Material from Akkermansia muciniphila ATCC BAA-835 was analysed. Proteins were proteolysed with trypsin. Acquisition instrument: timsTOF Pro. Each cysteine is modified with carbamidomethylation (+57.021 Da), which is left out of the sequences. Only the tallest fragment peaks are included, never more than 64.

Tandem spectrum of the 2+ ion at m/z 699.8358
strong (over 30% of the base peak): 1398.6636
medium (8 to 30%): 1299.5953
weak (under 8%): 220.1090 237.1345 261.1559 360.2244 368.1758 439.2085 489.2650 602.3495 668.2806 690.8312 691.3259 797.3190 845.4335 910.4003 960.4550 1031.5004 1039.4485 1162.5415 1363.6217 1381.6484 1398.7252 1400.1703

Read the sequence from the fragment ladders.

The precursor appears at m/z 699.8358 with charge 2+; its neutral mass is 1397.657 Da.

y series from the C-terminal end, starting value H2O + H+ (19.018):
y2 261.1559: +242.1381 = possibly E + L/I, or K + N
y3 360.2244: +99.0685 = V
y4 489.2650: +129.0406 = E
y5 602.3495: +113.0845 = L/I
y7 845.4335: +243.0840 = possibly D + Q, or E + N, or G + W
y8 960.4550: +115.0215 = D
y9 1031.5004: +71.0454 = A
y10 1162.5415: +131.0411 = M
y11 1299.5953: +137.0538 = H
Step from the final y ion to the whole peptide (MH+): 99.07 = V

From a start of one proton (1.007), the b ions read from the N-terminal end:
b2 237.1345: +236.1272 = possibly H + V
b3 368.1758: +131.0413 = M
b4 439.2085: +71.0327 = A
b6 668.2806: +229.0721 = possibly D + N
b7 797.3190: +129.0384 = E
b8 910.4003: +113.0813 = L/I
b9 1039.4485: +129.0482 = E
Beyond the last b ion, up to the whole peptide (MH+, less water): 341.21 = an unread stretch

From b 668.2806, y 845.4335 and the neutral mass: 114.04 = N

These singly charged ions give only part of the sequence: VHMADNELEV(242.1381 Da). Any L could be I.

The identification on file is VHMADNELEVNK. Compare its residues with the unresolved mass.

242.1381: NK, 242.138 by calculation
Total: 1397.661 Da calculated, 1397.657 Da from the precursor.

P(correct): 0.99
Fragment assignments: b2 (237.1345); y2 (261.1559); y3 (360.2244); b3 (368.1758); b4 (439.2085); y4 (489.2650); y5 (602.3495); b6 (668.2806); p-H2O++ (690.8312); p-NH3++ (691.3259); b7 (797.3190); y7 (845.4335); b8 (910.4003); y8 (960.4550); y9 (1031.5004); b9 (1039.4485); y10 (1162.5415); y11 (1299.5953); p (1398.6636)